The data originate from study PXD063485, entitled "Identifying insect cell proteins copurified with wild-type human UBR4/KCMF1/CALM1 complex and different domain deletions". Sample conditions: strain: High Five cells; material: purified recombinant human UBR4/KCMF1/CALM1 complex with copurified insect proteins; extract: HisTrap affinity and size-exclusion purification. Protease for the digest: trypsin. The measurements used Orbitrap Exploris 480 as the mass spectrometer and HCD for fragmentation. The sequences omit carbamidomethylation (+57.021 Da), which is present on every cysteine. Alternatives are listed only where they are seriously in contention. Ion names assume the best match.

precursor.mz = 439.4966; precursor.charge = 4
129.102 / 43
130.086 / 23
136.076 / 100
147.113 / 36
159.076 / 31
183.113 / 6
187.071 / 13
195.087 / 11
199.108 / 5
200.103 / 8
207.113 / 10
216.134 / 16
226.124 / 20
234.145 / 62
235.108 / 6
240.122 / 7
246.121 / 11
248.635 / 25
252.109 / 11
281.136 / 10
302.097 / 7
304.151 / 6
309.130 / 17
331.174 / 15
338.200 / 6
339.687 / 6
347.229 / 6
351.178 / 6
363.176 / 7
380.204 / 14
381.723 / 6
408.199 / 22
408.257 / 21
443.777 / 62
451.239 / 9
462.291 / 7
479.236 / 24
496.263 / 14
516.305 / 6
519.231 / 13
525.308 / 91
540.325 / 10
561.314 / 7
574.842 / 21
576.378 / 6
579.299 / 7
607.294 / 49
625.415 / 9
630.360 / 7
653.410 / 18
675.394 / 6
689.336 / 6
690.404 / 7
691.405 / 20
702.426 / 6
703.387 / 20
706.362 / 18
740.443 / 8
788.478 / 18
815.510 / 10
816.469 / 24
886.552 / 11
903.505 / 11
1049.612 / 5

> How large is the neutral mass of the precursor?
(m/z − 1.00728) × 4 = 1753.957 Da.

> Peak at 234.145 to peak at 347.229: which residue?
The interval measures 113.084 and matches leucine or isoleucine (L/I), residue mass 113.084.

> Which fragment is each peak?
mz,ion
129.10,y1-H2O
130.09,y1-NH3
136.08,Imm-Y
147.11,y1
195.09,internal GH
200.10,internal AQ
207.11,internal YA-CO
216.13,y2-H2O
234.15,y2
235.11,internal YA
240.12,b6++
252.11,internal GGH
281.14,a4
304.15,b7++
309.13,b4
347.23,y3
351.18,internal GGHV
380.20,a5
408.20,b5
408.26,y7++
443.78,y8++
451.24,a6
479.24,b6
516.31,y9-H2O++
525.31,y9++
574.84,y10++
579.30,a7
607.29,b7
630.36,y11-NH3++
689.34,b8-NH3
702.43,y6
706.36,b8
815.51,y7
886.55,y8
1049.61,y9

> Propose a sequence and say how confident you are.
GGGHVAQVYAIRQAISK
Conf.: 99%

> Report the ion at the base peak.
Peak m/z 136.076 -> Imm-Y: the immonium ion of tyrosine.